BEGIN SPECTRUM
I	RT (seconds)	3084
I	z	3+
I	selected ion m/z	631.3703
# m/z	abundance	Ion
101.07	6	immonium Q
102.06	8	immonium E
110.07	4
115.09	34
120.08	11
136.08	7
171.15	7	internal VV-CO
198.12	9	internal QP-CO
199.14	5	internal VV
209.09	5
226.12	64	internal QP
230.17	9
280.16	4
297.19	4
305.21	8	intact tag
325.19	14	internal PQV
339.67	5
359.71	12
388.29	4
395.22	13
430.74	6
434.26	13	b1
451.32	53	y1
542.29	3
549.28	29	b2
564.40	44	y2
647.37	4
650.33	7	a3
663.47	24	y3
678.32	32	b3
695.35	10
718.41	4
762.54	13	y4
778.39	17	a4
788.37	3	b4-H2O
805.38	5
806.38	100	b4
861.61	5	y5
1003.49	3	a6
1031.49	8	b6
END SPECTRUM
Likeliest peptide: (+304.21)-EDEQPQVVVLK(+304.21), probability 99%
Mods: a TMTpro tag on the N-terminus and a TMTpro tag on K11
Elemental formula: C72[13C]14H144N16[15N]4O26
Calculated monoisotopic mass: 1891.0912 Da
Precursor error: -1.1 ppm
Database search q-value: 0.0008
Observed mass: 1891.089 Da
Residues whose order the peaks leave open: P5-Q6

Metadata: Species of origin: Homo sapiens. Sample conditions: strain: PC3; fraction: 5. Enzyme: trypsin. MS/MS on Q Exactive, fragmentation by HCD.